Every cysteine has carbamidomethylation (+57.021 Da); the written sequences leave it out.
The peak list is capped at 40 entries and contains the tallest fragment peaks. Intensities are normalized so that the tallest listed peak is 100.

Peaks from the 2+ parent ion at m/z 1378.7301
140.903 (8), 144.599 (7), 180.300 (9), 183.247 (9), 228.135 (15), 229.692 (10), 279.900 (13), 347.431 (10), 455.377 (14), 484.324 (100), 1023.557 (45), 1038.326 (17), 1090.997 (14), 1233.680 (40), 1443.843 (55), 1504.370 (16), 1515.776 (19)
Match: NLLEDLGDDVASAPIPIPNVNDPVLR
Probability correct: 60%
Explained peaks:
228.135: b2
484.324: y4
1023.557: y9
1233.680: y11
1443.843: y13

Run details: The sample was obtained from Madurella mycetomatis. Recorded for this sample: strain: MM55; material: mycelia; treatment: iron limitation; time: 7 days; medium: iron-deplete yeast nitrogen base with glucose and glutamine, pH 6.5; extract: SDS lysate, FASP tryptic digest. The proteins were cleaved with trypsin. Acquisition details: instrument Q Exactive, fragmentation HCD.